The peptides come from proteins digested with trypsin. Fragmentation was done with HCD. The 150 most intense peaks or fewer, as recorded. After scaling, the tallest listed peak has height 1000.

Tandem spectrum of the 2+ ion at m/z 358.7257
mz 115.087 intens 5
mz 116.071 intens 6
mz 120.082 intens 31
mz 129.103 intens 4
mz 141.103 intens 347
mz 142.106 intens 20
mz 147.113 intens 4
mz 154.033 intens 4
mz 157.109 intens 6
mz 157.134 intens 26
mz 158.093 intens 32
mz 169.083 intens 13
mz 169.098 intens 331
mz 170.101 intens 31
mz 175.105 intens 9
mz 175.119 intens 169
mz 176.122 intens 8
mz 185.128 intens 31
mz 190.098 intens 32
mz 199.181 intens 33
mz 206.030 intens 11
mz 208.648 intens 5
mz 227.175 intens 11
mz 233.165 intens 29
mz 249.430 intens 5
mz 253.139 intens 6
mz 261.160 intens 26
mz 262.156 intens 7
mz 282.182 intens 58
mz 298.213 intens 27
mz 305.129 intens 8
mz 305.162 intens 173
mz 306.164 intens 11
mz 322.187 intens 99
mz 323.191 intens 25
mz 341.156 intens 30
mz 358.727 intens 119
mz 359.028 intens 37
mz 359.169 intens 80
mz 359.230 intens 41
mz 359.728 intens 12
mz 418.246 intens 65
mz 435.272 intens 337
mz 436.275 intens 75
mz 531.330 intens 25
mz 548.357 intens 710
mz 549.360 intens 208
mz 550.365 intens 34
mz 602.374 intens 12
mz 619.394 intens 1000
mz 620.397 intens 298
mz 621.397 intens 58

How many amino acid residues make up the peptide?
6 residues.

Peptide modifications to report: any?
Negative.

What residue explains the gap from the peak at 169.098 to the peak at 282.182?
The spacing of 113.084 matches leucine or isoleucine (L/I), whose residue mass is 113.084.

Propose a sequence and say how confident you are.
PAIIFR
Probability correct: 98%

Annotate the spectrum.
y5 = 619.394, y4 = 548.357, a2 = 141.103, y3 = 435.272, b2 = 169.098, y5 iso1 = 620.397, y4 iso1 = 549.360, y2-NH3 = 305.162, y1 = 175.119, prec 2+ = 358.727, y2 = 322.187, y3 iso1 = 436.275, y3-NH3 = 418.246, y5 iso2 = 621.397, b3 = 282.182, prec 2+ iso1 = 359.230, y4 iso2 = 550.365, internal II-CO = 199.181, y1-NH3 = 158.093, internal AI = 185.128, imm. F = 120.082, b2 iso1 = 170.101, internal IF-CO = 233.165, internal AII = 298.213, internal AI-CO = 157.134, internal IF = 261.160, y4-NH3 = 531.330, y2 iso1 = 323.191, a2 iso1 = 142.106, y5-NH3 = 602.374, prec 2+ iso2 = 359.728, internal II = 227.175, y2-NH3 iso1 = 306.164, y1 iso1 = 176.122, y1-H2O = 157.109

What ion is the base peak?
m/z 619.394, ion y5, the last 5 residues (AIIFR), charge 1+.

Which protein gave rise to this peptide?
Host cell factor 1 (HCFC1, P51610), residues 1977 to 1982; the same sequence is also encoded elsewhere (other genes: 1).

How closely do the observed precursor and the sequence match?
The theoretical value, m/z 358.7263, yields a relative error of -1.7 ppm.